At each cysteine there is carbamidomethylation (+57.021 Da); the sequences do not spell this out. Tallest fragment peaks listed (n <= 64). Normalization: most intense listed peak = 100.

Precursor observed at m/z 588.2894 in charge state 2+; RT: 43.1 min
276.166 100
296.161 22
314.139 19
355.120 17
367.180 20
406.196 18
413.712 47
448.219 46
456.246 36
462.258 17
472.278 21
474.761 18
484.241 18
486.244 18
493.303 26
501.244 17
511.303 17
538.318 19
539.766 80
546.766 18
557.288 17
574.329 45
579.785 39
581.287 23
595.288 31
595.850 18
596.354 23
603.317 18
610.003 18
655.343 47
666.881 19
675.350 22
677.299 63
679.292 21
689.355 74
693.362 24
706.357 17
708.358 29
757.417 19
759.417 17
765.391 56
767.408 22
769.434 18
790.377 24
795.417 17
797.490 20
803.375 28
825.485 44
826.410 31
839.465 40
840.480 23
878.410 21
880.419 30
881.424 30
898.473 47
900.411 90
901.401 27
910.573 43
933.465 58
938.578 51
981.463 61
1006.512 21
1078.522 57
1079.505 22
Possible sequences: {"PPTDGLFGDTR": "99%"}
Modifications: none | Calculated monoisotopic mass: 1174.5619 Da | Order taken from the database: G8-D9, T10-R11
Fragment annotation:
| m/z | ion |
|---|---|
| 276.166 | y2 |
| 900.411 | b9 |
| 539.766 | y10++ |
| 981.463 | y9 |
| 1078.522 | y10 |
| 765.391 | y7 |
| 448.219 | y4 |
| 579.785 | prec-NH3++ |
| 595.288 | y5 |
| 881.424 | y8 isotope |
| 880.419 | y8 |
| 708.358 | y6 |
| 581.287 | b6 |
| 296.161 | b3 |
| 484.241 | internal PTDGL |

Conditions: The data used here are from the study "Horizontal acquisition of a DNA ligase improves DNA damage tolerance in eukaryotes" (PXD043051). The biological material was derived from Adineta vaga. Sample conditions: material: whole animal soluble protein extract. Digestion protease: trypsin. Recorded on timsTOF Pro.